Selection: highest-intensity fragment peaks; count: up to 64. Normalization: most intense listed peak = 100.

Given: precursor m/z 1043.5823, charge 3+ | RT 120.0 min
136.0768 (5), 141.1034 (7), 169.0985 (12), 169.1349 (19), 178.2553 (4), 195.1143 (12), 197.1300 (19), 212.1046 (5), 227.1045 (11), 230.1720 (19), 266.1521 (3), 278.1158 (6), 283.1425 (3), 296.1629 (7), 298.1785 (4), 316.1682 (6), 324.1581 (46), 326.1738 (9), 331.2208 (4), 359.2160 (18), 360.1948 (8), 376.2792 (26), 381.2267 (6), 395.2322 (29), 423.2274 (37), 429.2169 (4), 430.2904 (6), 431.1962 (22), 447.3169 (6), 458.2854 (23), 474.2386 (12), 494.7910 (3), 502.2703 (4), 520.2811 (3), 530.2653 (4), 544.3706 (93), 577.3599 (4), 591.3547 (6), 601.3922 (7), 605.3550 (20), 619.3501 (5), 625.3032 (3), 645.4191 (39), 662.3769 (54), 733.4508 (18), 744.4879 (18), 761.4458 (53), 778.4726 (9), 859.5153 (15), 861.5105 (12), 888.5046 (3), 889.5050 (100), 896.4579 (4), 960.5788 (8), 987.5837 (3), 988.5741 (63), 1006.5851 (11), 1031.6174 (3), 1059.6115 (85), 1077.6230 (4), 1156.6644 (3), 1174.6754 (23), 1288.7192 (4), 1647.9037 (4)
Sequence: (+229.16)-EVFGVQVAPPEVPVYNPAFDVTPAK(+229.16) - almost certain
PTMs: a TMT 6/10/11-plex tag on the N-terminus and a TMT 6/10/11-plex tag on K25; Monoisotopic mass: 3127.7000 Da; Error: +8.0 ppm; Bonds covered: 20 of 24; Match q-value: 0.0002; Stretches of unproven order: P10-V12, P13-Y15
Fragment assignments: 376.2792 y1+, 447.3169 y2+, 544.3706 y3+, 645.4191 y4+, 744.4879 y5+, 859.5153 y6+, 1006.5851 y7+, 1077.6230 y8+, 1174.6754 y9+, 1288.7192 y10+, 1647.9037 y13+, 359.2160 b1+, 458.2854 b2+, 605.3550 b3+, 662.3769 b4+, 761.4458 b5+, 889.5050 b6+, 988.5741 b7+, 1059.6115 b8+, 1156.6644 b9+, 494.7910 y7-H2O++, 331.2208 a1+, 430.2904 a2+, 577.3599 a3+, 733.4508 a5+, 861.5105 a6+, 960.5788 a7+, 1031.6174 a8+, 141.1034 AP-CO internal, 169.0985 AP internal, 169.1349 VP-CO internal, 195.1143 PP internal, 197.1300 VP internal, 212.1046 NP internal, 227.1045 PE internal, 266.1521 APP internal, 278.1158 YN internal, 283.1425 NPA internal, 298.1785 VTP internal, 316.1682 PAF internal, 324.1581 PPE internal, 326.1738 PEV internal, 360.1948 PVY internal, 423.2274 PPEV internal, 431.1962 PAFD internal, 474.2386 PVYN internal, 520.2811 PPEVP internal, 530.2653 PAFDV internal, 619.3501 PPEVPV internal, 136.0768 immonium Y, 230.1720 intact tag

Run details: Taxon: Desulfitobacterium hafniense DCB-2. Peptides were produced with trypsin as the protease. Peptides were fragmented with HCD and the spectra were recorded on Orbitrap Fusion Lumos.